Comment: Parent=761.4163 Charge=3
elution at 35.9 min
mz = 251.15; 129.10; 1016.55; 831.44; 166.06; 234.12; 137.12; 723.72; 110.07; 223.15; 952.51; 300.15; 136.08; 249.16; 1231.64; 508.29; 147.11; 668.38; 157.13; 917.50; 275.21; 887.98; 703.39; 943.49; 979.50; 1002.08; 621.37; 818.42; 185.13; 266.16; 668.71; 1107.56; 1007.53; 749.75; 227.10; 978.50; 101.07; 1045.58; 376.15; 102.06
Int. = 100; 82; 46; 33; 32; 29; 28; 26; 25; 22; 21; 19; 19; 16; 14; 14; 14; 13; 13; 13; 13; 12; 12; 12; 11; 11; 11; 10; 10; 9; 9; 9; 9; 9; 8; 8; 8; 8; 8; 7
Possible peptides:
1) LHKELPSFVGEKVDEEGLKK: 0.99
Mods: none | Calculated mass: 2281.2318 Da | Precursor mass error: -2.1 ppm | Matched intensity: 69% | Bonds covered: 12 of 19 | Protein match: Protein S100-A2 (S100A2, P29034) | Location: 39-58 | Protein's organism: Homo sapiens | Measured neutral mass: 2281.227 Da | Residues the ladder does not order: K3-E4, P6-F8, G10-E11, E15-L18
Annotation: 102.06 [immonium E], 110.07 [immonium H], 129.10 [y1-18], 147.11 [y1], 223.15 [a2], 251.15 [b2], 266.16 [internal HK], 275.21 [y2], 300.15 [internal EGL], 508.29 [b4], 621.37 [b5], 703.39 [y6], 723.72 [y19^3], 818.42 [y7], 831.44 [y15^2], 887.98 [y16^2], 917.50 [y8], 943.49 [y17-18^2], 952.51 [b8], 1007.53 [y18-18^2], 1016.55 [y18^2], 1045.58 [y9], 1231.64 [y11]

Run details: Sample species: Homo sapiens. Conditions of this sample: material: cell lysate; method: SILAC, Q Exactive; silac pair: MCF-10A vs MCF-7. These are HCD spectra.